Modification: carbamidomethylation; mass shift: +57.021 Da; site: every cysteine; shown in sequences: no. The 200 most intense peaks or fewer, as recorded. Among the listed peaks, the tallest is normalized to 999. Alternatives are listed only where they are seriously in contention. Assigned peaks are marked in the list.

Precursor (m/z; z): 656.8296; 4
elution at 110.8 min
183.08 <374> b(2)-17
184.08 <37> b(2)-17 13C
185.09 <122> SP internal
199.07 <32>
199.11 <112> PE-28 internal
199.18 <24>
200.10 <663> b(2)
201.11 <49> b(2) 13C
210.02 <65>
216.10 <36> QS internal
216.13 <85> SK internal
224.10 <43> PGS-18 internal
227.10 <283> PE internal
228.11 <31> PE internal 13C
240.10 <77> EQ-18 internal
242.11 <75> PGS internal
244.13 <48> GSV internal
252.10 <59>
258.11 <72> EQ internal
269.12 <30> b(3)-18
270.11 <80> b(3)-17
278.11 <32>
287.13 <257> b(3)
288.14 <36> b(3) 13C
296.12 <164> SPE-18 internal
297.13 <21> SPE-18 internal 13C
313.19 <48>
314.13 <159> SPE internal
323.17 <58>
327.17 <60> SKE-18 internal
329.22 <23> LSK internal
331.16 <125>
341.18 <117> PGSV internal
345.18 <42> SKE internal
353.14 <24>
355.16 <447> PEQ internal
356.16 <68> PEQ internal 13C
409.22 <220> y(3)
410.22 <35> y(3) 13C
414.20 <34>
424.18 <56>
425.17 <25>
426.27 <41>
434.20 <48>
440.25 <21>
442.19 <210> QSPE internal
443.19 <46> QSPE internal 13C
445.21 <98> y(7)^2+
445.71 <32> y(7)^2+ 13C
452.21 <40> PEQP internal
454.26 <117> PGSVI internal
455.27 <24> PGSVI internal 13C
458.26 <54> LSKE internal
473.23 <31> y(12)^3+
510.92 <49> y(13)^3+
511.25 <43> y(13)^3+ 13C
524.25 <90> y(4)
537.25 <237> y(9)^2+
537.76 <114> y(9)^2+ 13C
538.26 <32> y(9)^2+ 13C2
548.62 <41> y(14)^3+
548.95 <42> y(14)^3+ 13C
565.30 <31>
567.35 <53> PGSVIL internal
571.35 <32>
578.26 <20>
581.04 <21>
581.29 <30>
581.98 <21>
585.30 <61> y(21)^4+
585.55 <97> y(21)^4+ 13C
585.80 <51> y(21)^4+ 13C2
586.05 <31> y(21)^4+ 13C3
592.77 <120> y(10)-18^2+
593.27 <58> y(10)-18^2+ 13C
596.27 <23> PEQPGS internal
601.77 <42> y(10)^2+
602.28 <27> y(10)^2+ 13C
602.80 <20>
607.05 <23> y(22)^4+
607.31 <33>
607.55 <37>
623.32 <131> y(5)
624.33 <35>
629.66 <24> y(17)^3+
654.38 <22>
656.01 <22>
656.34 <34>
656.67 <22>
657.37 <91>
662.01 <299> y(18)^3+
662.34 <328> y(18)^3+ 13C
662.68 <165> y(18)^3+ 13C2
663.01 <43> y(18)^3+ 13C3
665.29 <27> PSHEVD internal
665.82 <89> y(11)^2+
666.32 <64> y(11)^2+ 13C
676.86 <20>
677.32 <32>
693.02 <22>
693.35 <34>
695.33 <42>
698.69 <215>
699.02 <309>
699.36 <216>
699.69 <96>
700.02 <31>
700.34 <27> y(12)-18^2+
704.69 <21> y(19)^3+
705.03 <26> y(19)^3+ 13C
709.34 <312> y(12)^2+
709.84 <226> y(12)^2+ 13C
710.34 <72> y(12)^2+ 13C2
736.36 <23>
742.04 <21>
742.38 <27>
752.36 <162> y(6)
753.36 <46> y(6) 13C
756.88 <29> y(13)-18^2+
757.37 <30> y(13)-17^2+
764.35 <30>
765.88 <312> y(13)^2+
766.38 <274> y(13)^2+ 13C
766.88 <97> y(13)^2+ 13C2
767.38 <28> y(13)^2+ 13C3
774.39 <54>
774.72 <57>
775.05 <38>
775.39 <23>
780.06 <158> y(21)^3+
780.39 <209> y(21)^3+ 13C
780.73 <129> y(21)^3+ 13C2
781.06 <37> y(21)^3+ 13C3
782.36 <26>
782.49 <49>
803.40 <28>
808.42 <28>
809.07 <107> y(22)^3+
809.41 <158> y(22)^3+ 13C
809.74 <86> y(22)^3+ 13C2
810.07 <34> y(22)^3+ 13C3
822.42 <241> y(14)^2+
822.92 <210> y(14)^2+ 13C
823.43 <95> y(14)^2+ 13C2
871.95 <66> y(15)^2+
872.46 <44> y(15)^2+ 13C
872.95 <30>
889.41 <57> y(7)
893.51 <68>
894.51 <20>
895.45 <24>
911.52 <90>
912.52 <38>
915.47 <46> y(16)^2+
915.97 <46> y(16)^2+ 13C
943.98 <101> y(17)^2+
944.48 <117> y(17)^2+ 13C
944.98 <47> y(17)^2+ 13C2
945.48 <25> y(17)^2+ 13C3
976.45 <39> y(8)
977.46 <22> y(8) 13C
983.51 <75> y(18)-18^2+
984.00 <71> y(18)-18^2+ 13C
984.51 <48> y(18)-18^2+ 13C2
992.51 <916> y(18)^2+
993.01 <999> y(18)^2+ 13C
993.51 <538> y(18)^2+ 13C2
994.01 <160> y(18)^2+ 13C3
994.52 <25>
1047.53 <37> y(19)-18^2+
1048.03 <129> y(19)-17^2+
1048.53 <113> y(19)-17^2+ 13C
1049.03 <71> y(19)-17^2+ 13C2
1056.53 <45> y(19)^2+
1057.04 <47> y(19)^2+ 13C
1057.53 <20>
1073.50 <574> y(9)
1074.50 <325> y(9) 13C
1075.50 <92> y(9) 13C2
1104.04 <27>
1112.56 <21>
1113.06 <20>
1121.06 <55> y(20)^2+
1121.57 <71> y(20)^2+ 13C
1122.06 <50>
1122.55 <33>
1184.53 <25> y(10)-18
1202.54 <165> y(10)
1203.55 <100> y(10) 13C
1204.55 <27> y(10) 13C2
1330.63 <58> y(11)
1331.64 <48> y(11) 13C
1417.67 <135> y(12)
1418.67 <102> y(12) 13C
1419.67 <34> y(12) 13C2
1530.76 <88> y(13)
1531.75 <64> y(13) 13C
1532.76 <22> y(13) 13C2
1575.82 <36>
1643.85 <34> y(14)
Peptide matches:
- AQSPEQPGSVILSKEPSHEVDFSR, 0.99
PTMs: none
Chemical formula: C113H178N32O40
Monoisotopic mass: 2623.2878 Da
Error: +0.6 ppm
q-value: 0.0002
Precursor neutral mass: 2623.289 Da
Order not shown by the fragments: A1-Q2, F22-R24

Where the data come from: The digestion used trypsin. Source instrument: Q Exactive.